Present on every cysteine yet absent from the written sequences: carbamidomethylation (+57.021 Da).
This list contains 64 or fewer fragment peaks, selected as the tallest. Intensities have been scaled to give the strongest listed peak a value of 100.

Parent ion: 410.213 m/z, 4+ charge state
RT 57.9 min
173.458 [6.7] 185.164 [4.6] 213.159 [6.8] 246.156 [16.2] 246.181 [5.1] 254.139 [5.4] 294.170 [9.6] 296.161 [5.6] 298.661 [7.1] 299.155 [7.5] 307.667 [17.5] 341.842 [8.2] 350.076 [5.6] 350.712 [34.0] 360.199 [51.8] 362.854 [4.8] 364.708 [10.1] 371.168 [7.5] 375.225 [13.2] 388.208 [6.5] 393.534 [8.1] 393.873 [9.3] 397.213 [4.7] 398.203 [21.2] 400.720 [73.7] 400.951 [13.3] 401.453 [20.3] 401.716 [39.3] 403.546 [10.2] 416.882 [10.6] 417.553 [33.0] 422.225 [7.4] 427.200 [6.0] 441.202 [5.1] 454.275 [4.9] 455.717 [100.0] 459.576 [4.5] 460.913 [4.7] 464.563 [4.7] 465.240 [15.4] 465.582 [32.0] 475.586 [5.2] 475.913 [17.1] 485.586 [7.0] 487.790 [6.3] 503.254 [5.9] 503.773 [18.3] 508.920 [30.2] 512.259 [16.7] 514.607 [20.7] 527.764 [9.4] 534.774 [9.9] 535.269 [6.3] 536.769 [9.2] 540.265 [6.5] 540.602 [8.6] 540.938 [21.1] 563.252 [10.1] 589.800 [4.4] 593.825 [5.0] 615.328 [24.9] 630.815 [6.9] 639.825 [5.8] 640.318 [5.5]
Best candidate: IMRDVIDGGDQYKK
Conf.: probable
Also possible: none
Mods: none
Intensity explained: 26%
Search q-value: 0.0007
Organism: Mus musculus
Precursor neutral mass: 1636.823 Da
Residues the ladder does not order: R3-V5, G8-K14
Fragment assignments: 455.72 is y8 2+, 508.92 is y13 3+, 615.33 is b5, 398.20 is y7 2+, 512.26 is y9 2+, 465.24 is y12 3+, 364.71 is b6 2+, 341.84 is y9 3+, 422.23 is b7 2+, 503.25 is y9-H2O 2+

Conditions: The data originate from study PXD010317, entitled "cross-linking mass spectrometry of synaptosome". Sample from Mus musculus. Cross-linking mass spectrometry with the MS-cleavable cross-linker DSSO was used to map protein-protein interactions and complex architecture in synaptosome and microsome fractions from mouse hippocampus and cerebellum. Each preparation was fractionated by strong cation exchange and the later, higher-charged fractions were analysed by LC-MS. Experimental condition: run type: fraction series; strain: C57BL/6; material: hippocampus; extract: synaptosome fraction; treatment: DSSO cross-linking; fraction: SCX fraction 19. The peptides result from digestion with trypsin. Which instrument and fragmentation? LTQ Orbitrap Elite and CID.